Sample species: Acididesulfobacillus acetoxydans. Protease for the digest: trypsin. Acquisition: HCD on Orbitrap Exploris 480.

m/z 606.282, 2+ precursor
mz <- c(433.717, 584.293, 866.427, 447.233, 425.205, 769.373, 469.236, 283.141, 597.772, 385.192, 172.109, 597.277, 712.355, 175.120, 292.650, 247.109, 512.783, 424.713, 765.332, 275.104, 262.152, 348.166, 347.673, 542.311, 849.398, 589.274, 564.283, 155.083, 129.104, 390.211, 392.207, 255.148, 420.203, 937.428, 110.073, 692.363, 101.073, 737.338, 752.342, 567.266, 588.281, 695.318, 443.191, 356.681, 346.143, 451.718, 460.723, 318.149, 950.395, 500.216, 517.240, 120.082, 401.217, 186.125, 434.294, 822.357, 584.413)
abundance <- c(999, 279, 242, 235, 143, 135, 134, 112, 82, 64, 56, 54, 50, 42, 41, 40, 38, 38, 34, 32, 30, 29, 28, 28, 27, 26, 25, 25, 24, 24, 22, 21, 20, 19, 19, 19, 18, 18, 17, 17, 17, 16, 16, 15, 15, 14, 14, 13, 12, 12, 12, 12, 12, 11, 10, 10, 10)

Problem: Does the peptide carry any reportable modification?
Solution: Yes. To report: cyclisation to pyroglutamate on the N-terminus.

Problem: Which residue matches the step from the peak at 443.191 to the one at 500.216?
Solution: Taking the difference yields 57.025, in agreement with glycine (G), residue mass 57.021.

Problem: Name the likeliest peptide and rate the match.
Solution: (pyro)-QYAPGQHGQSR 99%

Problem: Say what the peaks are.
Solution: 433.717: y8²⁺; 584.293: y5; 866.427: y8; 447.233: y4; 425.205: y8-NH3²⁺; 769.373: y7; 469.236: y9²⁺; 283.141: int. PGQ; 597.772: prec-NH3²⁺; 385.192: y7²⁺; 597.277: prec-H2O²⁺; 712.355: y6; 175.120: y1; 292.650: y5²⁺; 247.109: a2; 424.713: y8-H2O²⁺; 765.332: b7; 275.104: b2; 262.152: y2; 348.166: y6-NH3²⁺; 347.673: y6-H2O²⁺; 849.398: y8-NH3; 155.083: int. PG; 390.211: y3; 420.203: int. PGQH; 110.073: immonium H; 101.073: immonium Q; 737.338: a7; 752.342: y7-NH3; 567.266: y5-NH3; 443.191: b4; 356.681: y6²⁺; 346.143: b3; 460.723: y9-NH3²⁺; 318.149: a3; 500.216: b5; 822.357: b8